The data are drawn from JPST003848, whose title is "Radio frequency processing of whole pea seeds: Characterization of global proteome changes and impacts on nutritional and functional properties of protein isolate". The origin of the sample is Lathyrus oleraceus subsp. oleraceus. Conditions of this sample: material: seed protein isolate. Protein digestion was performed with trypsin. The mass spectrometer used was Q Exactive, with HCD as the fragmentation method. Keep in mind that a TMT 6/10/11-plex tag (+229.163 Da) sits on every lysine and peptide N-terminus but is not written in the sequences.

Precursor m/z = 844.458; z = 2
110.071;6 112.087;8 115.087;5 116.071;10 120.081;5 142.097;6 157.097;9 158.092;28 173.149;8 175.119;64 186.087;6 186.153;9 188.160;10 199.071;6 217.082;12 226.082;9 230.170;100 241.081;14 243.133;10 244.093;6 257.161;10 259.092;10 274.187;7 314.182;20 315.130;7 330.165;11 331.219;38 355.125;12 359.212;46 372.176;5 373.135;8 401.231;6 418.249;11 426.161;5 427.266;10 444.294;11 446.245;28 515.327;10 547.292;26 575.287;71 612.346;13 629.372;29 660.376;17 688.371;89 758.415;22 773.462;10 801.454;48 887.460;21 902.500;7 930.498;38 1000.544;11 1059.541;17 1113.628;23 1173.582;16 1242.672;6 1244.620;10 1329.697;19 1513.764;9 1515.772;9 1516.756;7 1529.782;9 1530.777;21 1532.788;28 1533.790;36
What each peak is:
175.119 → y1 +R
274.187 → y2 +V
444.294 → y4 +LG
515.327 → y5 +A
629.372 → y6 +N
758.415 → y7 +E
887.460 → y8 +E
1000.544 → y9 +I
1113.628 → y10 +L
1242.672 → y11 +E
1329.697 → y12 +S
359.212 → b1 +E
446.245 → b2 +S
575.287 → b3 +E
688.371 → b4 +L
801.454 → b5 +I
930.498 → b6 +E
1059.541 → b7 +E
1173.582 → b8 +N
1244.620 → b9 +A
158.092 → y1-NH3
257.161 → y2-NH3
314.182 → y3-NH3
427.266 → y4-NH3
612.346 → y6-NH3
331.219 → a1
418.249 → a2
547.292 → a3
660.376 → a4
773.462 → a5
902.500 → a6
157.097 → int(GV)
186.087 → int(NA)
199.071 → int(SE-H2O)
217.082 → int(SE)
226.082 → int(EN-H2O)
241.081 → int(EE-H2O)
243.133 → int(EL)
244.093 → int(EN)
259.092 → int(EE)
315.130 → int(ENA)
330.165 → int(SEL)
355.125 → int(EEN-H2O)
372.176 → int(IEE)
373.135 → int(EEN)
112.087 → R-NH3 immonium
230.170 → intact tag
Rank 1: ESELIEENALGVR
Estimated confidence: 0.99
Modifications: only the fixed ones | Formula: C69[13C]4H123N18[15N]O26 | Calculated mass: 1686.8991 Da | Cleavages seen: 11 of 12 | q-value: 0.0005 | Protein: isopentenyl-diphosphate Delta-isomerase (KIW84_033422, A0A9D4Y0M5) | Protein positions: 165-177 | Taxon: Pisum sativum